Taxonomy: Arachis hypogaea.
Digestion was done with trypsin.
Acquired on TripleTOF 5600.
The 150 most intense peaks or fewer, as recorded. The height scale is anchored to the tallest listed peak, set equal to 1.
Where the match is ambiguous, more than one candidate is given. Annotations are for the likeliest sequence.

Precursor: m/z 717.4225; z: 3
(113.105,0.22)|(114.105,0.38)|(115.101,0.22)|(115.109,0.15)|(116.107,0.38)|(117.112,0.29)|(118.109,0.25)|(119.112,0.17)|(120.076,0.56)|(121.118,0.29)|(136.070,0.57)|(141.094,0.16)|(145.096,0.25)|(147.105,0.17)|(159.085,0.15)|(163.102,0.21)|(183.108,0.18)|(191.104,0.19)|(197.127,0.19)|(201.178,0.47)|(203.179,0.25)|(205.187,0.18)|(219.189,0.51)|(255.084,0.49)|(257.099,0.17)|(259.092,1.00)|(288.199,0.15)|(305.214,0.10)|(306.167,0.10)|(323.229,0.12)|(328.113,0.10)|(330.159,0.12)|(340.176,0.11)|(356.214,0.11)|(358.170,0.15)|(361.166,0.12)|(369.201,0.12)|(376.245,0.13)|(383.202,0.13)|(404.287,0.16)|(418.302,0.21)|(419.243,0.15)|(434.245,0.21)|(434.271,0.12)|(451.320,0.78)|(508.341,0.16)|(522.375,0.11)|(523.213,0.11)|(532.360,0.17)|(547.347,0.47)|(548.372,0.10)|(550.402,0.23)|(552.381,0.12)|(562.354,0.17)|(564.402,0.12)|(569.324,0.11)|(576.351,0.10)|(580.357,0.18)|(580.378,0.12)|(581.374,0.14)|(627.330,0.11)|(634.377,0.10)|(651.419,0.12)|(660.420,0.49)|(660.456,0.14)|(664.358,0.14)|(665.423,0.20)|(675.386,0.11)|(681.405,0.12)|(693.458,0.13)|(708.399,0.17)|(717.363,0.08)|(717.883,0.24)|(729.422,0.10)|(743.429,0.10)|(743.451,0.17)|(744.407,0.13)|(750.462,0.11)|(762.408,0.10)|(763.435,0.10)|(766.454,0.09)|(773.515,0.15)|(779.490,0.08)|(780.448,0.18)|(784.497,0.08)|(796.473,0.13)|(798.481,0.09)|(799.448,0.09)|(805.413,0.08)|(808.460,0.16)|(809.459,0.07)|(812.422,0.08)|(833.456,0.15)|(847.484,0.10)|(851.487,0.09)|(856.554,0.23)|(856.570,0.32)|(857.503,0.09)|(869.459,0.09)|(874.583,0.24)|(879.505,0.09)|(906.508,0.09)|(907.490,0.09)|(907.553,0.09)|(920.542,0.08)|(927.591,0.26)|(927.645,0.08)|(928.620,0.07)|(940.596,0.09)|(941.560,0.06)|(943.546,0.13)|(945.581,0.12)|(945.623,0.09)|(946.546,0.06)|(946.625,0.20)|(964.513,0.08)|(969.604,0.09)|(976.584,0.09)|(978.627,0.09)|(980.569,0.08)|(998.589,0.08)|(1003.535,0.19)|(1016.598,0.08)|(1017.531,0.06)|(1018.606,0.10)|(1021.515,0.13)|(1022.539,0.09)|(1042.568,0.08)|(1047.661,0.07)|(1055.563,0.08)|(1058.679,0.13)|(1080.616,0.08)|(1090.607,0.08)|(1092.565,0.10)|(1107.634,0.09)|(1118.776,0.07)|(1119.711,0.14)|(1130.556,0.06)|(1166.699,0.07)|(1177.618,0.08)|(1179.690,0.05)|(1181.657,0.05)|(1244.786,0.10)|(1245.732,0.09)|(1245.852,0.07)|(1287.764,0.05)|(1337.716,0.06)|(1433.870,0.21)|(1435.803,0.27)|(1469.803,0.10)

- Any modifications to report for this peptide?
  Yes. To be listed: an iTRAQ 8-plex tag on the N-terminus and an iTRAQ 8-plex tag on K13.

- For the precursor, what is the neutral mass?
  2149.246 Da [(m/z − 1.00728) × 3].

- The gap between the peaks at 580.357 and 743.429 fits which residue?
  The gap is 163.072, which matches tyrosine (Y), residue mass 163.063.

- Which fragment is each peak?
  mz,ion
451.320,y1 +K[iTRAQ8plex]
580.357,y2 +E
743.429,y3 +Y
1021.515,y5 +DY
1092.565,y6 +A
547.347,b2 +[iTRAQ8plex]-EI
660.420,b3 +I
773.515,b4 +L
945.581,b6 +TA
1058.679,b7 +L
562.354,y2-18
856.554,b5-18
927.591,b6-18
305.214,whole tag
113.105,reporter
114.105,reporter
115.101,reporter
115.109,reporter
116.107,reporter
117.112,reporter
118.109,reporter
119.112,reporter
121.118,reporter

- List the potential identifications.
  [iTRAQ8plex]-EIILTALADYYEK[iTRAQ8plex]
How sure: almost certain, 99%

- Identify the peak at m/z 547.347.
  m/z 547.347 is assigned as b2, that is, the first 2 residues (EI), charge 1+.

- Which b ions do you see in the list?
  b2, b3, b4, b6 and b7.

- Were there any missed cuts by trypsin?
  None were missed.